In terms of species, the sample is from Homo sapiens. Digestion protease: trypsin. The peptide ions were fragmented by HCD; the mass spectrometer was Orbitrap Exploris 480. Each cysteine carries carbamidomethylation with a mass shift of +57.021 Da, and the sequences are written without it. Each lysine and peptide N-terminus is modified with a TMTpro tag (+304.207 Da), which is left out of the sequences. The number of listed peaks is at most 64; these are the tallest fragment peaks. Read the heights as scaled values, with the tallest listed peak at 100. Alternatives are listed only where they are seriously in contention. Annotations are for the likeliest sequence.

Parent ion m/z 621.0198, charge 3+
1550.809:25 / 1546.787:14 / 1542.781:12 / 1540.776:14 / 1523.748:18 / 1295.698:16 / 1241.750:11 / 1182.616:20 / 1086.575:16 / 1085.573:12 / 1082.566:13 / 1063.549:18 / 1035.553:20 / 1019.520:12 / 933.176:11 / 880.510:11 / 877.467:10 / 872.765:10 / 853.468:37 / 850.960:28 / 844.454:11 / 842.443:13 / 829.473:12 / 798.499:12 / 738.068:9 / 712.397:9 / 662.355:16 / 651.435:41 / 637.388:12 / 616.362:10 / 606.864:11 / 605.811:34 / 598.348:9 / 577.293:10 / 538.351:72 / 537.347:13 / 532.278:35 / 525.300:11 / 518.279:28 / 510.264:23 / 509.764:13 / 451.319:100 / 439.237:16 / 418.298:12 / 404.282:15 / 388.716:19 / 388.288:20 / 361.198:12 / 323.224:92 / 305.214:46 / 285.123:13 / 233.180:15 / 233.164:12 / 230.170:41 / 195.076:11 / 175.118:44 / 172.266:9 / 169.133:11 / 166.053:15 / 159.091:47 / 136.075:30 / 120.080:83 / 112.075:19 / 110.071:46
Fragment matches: 451.319 y1+ +K | 538.351 y2+ +S | 651.435 y3+ +L | 798.499 y4+ +F | 388.716 b4++ | 877.467 b5+ +T | 439.237 b5++ | 1063.549 b6+ +W | 532.278 b6++ | 605.811 b7++ +F | 662.355 b8++ +L | 1035.553 a6+ | 120.080 imm(F) | 159.091 imm(W) | 305.214 cleaved tag
Candidate sequences: {"RDAETWFLSK": "almost certain"}
Precursor mass error: -0.8 ppm | Bond coverage: 6 of 9 | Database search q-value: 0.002 | Source protein: Keratin, type I cytoskeletal 16 (KRT16, P08779) | Position in protein: 302-311